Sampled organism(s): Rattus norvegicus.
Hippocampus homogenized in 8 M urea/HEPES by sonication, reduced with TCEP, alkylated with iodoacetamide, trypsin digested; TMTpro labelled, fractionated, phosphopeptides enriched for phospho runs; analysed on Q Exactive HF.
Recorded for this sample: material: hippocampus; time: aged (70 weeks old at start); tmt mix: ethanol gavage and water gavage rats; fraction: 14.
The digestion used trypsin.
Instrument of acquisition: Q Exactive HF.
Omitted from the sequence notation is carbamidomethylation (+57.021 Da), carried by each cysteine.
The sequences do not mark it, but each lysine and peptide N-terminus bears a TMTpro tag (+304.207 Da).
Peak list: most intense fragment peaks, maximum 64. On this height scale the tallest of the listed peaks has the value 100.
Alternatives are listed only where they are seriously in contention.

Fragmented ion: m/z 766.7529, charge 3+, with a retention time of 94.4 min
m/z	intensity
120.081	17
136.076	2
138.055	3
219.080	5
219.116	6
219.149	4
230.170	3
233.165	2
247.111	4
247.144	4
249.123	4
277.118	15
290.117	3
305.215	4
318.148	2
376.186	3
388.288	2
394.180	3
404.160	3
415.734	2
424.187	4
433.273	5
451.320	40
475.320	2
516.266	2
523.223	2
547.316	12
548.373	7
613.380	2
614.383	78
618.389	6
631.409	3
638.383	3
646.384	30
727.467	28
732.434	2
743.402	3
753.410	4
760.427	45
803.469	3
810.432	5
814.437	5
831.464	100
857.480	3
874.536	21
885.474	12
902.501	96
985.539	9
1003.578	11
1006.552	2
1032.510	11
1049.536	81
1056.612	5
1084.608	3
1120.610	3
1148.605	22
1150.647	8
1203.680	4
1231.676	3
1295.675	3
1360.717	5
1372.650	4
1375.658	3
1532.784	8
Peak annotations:
y1 +K: 451.320
y2 +Y: 614.383
y3 +L: 727.467
y4 +F: 874.536
y5 +E: 1003.578
y6 +F: 1150.647
b1 +Q: 433.273
b2 +N: 547.316
b3 +V: 646.384
b4 +N: 760.427
b5 +A: 831.464
b6 +A: 902.501
b7 +M[Oxidation]: 1049.536
b8 +V: 1148.605
b9 +F: 1295.675
b4-NH3: 743.402
b5-NH3: 814.437
b6-NH3: 885.474
b7-CH4SO: 985.539
b7-NH3: 1032.510
b8-CH4SO: 1084.608
b9-CH4SO: 1231.676
b10-CH4SO: 1360.717
a3: 618.389
a4: 732.434
a5: 803.469
a8: 1120.610
internal AM[Oxidation]: 219.080
internal M[Oxidation]V-CO: 219.116
internal VF-CO: 219.149
internal M[Oxidation]V: 247.111
internal VF: 247.144
internal FE-CO: 249.123
internal FE: 277.118
internal AAM[Oxidation]: 290.117
internal AM[Oxidation]V: 318.148
internal VFE: 376.186
internal M[Oxidation]VF: 394.180
internal NAAM[Oxidation]: 404.160
internal FEF: 424.187
internal M[Oxidation]VFE: 523.223
immonium F: 120.081
immonium Y: 136.076
whole tag: 305.215
Interpretation: QNVNAAM[Oxidation]VFEFLYK
ID confidence: very high, 99%
Modifications: oxidation on M7 | Formula: C94[13C]14H166N20[15N]4O28S | Share of listed intensity explained: 91% | Source protein: AP-2 complex subunit mu (Ap2m1, P84092) | Protein's organism: Rattus norvegicus | Observed mass: 2297.237 Da | Residues the ladder does not order: none